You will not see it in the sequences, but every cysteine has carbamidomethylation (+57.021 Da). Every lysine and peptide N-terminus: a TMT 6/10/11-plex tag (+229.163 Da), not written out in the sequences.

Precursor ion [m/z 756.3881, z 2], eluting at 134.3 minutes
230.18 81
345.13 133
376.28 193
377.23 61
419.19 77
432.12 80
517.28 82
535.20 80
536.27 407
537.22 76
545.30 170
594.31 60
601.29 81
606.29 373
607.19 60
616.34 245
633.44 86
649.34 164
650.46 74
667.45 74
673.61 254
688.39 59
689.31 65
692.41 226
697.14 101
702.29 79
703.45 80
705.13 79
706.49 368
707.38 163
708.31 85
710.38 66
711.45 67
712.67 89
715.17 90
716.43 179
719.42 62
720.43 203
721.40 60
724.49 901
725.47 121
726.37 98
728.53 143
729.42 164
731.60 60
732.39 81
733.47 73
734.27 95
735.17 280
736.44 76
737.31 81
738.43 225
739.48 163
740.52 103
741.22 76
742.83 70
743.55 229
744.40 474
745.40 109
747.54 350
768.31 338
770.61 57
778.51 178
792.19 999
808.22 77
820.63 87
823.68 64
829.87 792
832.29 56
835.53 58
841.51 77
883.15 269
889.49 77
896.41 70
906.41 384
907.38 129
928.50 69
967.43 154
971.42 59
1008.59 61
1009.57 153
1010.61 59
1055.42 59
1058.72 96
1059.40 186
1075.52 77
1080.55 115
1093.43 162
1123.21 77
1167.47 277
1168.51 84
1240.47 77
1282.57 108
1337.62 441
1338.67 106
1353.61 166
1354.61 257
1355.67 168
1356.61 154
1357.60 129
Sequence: DSLAQPSFFDR, probability 99%
Modifications: only the fixed ones; Formula: C65[13C]4H103N16[15N]O21; Calculated monoisotopic mass: 1510.7619 Da; Share of listed intensity explained: 23%; Bonds covered: 9 of 10; Source protein: Collagen alpha-2(VI) chain (Col6a2, Q02788); Protein positions: 1018-1028; Species: Mus musculus; Neutral mass: 1510.762 Da; Termini: one end was not made by the enzyme
Peak labels: 744.40 = b5, 1337.62 = b10, 747.54 = precursor-H2O++, 768.31 = y6, 1167.47 = y10, 616.34 = b4, 716.43 = a5, 545.30 = b3, 967.43 = y8, 345.13 = b1, 1080.55 = y9, 745.40 = b5 13C, 1338.67 = b10 13C, 1168.51 = y10 13C, 517.28 = a3, 432.12 = b2, 419.19 = y3-H2O, 1075.52 = b8, 841.51 = b6, 896.41 = y7, 928.50 = b7

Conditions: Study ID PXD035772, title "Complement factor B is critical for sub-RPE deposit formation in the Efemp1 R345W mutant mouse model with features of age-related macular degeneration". Sample species: Mus musculus. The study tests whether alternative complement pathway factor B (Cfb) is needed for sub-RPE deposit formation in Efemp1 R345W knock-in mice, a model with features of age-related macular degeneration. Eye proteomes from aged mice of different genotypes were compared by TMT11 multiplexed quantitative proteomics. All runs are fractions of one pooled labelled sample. The peptides result from digestion with trypsin. Instrument: Orbitrap Fusion Lumos, CID. MS2 resolution: low (0.5 m/z tolerance).